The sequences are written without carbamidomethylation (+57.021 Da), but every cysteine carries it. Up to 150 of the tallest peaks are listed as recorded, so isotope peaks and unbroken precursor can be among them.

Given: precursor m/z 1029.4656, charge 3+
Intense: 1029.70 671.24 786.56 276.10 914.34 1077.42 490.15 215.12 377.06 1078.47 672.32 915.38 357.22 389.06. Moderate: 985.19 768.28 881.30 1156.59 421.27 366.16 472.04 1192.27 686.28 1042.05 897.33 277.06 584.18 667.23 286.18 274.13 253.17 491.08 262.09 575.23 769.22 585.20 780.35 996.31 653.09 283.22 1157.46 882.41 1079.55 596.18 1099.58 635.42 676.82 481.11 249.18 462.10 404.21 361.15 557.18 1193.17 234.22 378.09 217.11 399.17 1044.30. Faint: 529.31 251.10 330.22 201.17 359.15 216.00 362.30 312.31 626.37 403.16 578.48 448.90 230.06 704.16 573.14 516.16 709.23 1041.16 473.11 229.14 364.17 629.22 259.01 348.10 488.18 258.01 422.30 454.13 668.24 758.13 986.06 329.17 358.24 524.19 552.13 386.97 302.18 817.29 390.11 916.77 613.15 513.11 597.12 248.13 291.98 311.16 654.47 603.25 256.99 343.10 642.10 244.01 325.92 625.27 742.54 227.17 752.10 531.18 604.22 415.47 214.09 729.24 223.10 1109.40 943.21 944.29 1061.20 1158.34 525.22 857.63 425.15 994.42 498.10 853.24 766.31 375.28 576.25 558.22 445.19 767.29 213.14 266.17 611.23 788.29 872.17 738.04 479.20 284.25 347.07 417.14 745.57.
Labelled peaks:
- 274.13: y2
- 421.27: y3
- 584.18: y4
- 671.24: y5
- 786.56: y6
- 914.34: y7
- 1077.42: y8
- 985.19: y15^2
- 1156.59: y18^2
- 1192.27: y19^2
- 215.12: b2
- 375.28: b3
- 490.15: b4
- 603.25: b5
- 704.16: b6
- 742.54: b13^2
- 347.07: a3
- 686.28: b6-H2O or b12^2
- 422.30: y3+i
- 491.08: b4+i
- 672.32: y5+i
- 915.38: y7+i
- 1078.47: y8+i
Rank 1: LTCDLTADDLHDLYSEFYQDSYFVR [99%]
Mods: only the fixed ones; Formula: C138H196N32O47S; Theoretical neutral mass: 3085.3651 Da; Error: +3.2 ppm; Share of listed intensity explained: 34%; Bonds covered: 15 of 24; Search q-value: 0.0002; From protein: N-acetyl-gamma-glutamyl-phosphate reductase (argC, P23715); Protein positions: 249-273; Order taken from the database: L1-T2, D8-L10, H11-L13, Y14-F17, V24-R25

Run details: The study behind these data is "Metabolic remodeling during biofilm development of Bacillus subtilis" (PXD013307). The sample was obtained from Bacillus subtilis subsp. subtilis NCIB 3610 = ATCC 6051 = DSM 10. For digestion, trypsin was used. The spectra were recorded with HCD fragmentation. Fragments were measured at unit resolution, so match them within 0.5 m/z.